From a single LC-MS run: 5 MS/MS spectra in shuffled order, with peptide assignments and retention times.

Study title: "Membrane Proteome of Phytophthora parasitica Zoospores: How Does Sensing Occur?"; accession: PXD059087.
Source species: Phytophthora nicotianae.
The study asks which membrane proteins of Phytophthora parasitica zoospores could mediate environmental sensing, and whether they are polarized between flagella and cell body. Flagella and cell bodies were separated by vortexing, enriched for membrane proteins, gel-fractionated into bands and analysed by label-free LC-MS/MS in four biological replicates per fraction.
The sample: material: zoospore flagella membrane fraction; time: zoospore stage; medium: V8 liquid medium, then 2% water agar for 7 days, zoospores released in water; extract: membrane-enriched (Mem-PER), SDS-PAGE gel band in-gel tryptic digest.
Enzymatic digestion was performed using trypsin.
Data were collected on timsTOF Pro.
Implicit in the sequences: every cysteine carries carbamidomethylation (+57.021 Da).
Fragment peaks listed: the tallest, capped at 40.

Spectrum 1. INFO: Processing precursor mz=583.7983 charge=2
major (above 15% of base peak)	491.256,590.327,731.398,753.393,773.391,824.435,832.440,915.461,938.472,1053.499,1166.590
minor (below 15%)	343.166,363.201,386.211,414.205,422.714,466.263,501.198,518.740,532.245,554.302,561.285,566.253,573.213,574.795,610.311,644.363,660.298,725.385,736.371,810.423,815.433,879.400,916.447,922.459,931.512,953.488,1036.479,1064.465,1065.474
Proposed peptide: IDNAYVQSTR, 99%
Fragment matches:
  343.166 b3
  363.201 y3
  414.205 b4
  491.256 y4
  518.740 y9-NH3^2
  574.795 p-H2O^2
  590.327 y5
  736.371 y6-NH3
  753.393 y6
  824.435 y7
  938.472 y8
  1036.479 y9-NH3
  1053.499 y9
  1166.590 p
Eluted at 10.7 min

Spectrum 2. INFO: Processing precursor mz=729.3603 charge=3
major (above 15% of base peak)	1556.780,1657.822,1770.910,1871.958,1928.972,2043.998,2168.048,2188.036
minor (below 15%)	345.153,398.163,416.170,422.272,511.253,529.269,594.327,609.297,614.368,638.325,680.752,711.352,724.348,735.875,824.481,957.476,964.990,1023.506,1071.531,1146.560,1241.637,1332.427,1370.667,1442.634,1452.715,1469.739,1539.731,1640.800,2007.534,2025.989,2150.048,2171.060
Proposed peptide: AADGTITSVEAVNHPEGDFKK, 99%
Fragment matches:
  398.163 b5-H2O
  416.170 b5
  422.272 y3
  511.253 b6-H2O
  529.269 b6
  594.327 y5
  957.476 y8
  964.990 y18^2
  1071.531 y9
  1241.637 y11
  1370.667 y12
  1452.715 y13-NH3
  1469.739 y13
  1539.731 y14-NH3
  1556.780 y14
  1640.800 y15-NH3
  1657.822 y15
  1770.910 y16
  1871.958 y17
  1928.972 y18
  2025.989 y19-H2O
  2043.998 y19
Eluted at 17.2 min

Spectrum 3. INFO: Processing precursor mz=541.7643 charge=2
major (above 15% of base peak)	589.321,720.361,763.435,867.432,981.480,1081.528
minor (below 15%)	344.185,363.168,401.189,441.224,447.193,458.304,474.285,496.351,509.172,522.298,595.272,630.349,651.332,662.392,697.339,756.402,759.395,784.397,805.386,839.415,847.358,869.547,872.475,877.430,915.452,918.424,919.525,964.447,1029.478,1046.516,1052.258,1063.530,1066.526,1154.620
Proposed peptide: TNFMDDIVK, 99%
Fragment matches:
  363.168 b3
  509.172 int. FMDD
  589.321 y5
  720.361 y6
  867.432 y7
  964.447 y8-NH3
  981.480 y8
Eluted at 28.8 min

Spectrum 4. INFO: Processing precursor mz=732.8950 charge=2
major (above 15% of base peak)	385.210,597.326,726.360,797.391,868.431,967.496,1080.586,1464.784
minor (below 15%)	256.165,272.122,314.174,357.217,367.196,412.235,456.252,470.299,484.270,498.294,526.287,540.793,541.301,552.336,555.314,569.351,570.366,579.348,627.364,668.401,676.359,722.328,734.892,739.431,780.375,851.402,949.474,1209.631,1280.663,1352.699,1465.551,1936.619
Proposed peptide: LAAELVAAEANQHK, 99%
Fragment matches:
  256.165 b3
  314.174 int. AEL
  357.217 a4
  367.196 b4-H2O
  385.210 b4
  412.235 y3
  470.299 a5
  498.294 b5
  540.793 y10^2
  579.348 b6-H2O
  668.401 b7
  676.359 y13^2
  726.360 y6
  739.431 b8
  780.375 y7-NH3
  797.391 y7
  851.402 y8-NH3
  868.431 y8
  949.474 y9-H2O
  967.496 y9
  1080.586 y10
  1209.631 y11
  1280.663 y12
  1464.784 p
Eluted at 16.5 min

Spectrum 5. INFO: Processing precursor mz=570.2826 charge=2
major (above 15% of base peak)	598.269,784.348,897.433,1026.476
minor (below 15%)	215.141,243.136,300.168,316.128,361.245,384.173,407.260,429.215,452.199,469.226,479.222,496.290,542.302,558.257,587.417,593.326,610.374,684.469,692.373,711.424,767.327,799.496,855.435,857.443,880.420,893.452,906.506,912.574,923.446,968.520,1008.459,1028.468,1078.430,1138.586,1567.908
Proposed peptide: IEIWEYMR, 99%
Fragment matches:
  215.141 a2
  243.136 b2
  429.215 int. EIW
  452.199 y3-NH3
  469.226 y3
  542.302 b4
  558.257 int. EIWE
  598.269 y4
  767.327 y5-NH3
  784.348 y5
  897.433 y6
  1008.459 y7-H2O
  1026.476 y7
Eluted at 32.8 min